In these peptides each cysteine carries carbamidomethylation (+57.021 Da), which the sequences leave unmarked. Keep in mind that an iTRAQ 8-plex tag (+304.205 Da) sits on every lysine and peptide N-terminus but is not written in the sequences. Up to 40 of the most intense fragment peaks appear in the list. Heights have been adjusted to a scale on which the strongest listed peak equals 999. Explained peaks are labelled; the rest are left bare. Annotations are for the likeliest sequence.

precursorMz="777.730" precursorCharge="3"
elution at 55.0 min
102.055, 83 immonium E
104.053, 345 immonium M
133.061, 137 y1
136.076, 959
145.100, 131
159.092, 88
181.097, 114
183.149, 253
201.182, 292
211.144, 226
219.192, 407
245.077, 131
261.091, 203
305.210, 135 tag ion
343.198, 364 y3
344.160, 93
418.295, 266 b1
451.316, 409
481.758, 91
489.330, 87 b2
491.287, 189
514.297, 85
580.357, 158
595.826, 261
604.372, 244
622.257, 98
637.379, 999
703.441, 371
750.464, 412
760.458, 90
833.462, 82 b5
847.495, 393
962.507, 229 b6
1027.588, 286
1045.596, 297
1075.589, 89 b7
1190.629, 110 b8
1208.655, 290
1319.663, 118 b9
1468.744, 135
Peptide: IATDQELDEMLADAPAPIN (confidence 99%)
Mods: only the fixed ones | Elemental formula: C93[13C]7H163N24[15N]O36S | Monoisotopic mass: 2330.1618 Da | Intensity explained: 21% | Bonds covered: 9 of 18 | Source protein: Myosin regulatory light chain 2 (C7M84_013542, B7SNI3) | Position in protein: 65-83 | Taxon: Penaeus vannamei | Measured neutral mass: 2330.168 Da | Cleavage: one end was not made by the enzyme

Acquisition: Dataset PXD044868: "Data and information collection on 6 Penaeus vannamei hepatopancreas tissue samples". Sample organism: Penaeus vannamei. The sample: material: hepatopancreas; treatment: white spot syndrome virus infection; time: 12 h post infection. enzyme=trypsin. The measurements were made on Q Exactive HF.